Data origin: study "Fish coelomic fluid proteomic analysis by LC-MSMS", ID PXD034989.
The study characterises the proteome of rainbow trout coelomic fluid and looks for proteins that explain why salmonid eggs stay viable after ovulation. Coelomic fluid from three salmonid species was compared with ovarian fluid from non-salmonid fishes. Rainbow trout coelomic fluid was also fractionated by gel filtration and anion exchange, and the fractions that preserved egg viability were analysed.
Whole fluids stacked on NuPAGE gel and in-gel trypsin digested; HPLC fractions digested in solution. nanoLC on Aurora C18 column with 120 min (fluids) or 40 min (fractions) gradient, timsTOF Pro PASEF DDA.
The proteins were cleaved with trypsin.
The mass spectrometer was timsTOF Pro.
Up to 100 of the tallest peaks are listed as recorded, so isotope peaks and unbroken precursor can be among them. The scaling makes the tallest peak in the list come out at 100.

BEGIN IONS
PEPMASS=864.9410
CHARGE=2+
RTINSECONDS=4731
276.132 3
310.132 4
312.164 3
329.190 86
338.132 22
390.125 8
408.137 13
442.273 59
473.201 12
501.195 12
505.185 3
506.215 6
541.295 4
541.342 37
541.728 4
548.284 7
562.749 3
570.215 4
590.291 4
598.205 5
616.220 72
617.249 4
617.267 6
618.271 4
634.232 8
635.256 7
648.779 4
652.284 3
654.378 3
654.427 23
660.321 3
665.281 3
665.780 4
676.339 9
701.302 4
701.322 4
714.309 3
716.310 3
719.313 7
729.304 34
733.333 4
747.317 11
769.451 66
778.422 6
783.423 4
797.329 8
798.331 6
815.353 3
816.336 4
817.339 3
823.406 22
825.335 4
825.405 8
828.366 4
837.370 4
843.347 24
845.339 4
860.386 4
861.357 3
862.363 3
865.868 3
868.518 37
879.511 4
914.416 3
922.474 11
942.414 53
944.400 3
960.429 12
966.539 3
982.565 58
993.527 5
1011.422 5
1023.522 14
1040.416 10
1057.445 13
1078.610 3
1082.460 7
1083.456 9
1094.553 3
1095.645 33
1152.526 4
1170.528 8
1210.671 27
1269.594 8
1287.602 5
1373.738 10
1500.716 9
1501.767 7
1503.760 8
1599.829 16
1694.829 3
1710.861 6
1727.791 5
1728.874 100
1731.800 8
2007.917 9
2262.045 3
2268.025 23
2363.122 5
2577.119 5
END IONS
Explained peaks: y3 +PGR (329.190) | y4 +L (442.273) | y5 +V (541.342) | y6 +I (654.427) | y7 +D (769.451) | y8 +V (868.518) | y9 +N (982.565) | y10 +L (1095.645) | y11 +D (1210.671) | y12 +Y (1373.738) | y14 +PE (1599.829) | b5 (634.232) | b6 +L (747.317) | b7 +N (861.357) | b8 +V (960.429) | b11 +DIV (1287.602) | y3-NH3 (312.164) | y10-NH3 (1078.610) | b3-H2O (338.132) | b4-H2O (501.195) | b5-H2O (616.220) | b6-H2O (729.304) | b7-H2O (843.347) | b8-H2O (942.414) | b9-H2O (1057.445) | b10-H2O (1170.528) | b11-H2O (1269.594) | precursor (1728.874) | internal EYD-H2O (390.125) | internal EYD (408.137) | internal PEYDL (618.271) | b7 isotope (862.363)
Candidate: EPEYDLNVDIVLPGR (prob. 99%)
Modifications: none; Formula: C77H121N19O26; Theoretical neutral mass: 1727.8730 Da; Share of listed intensity explained: 69%; Bonds covered: 11 of 14; From protein: Complement C3-like (LOC116064053, A0A8D0AA77); Location: 1276-1290; Order taken from the database: P2-E3, P13-R15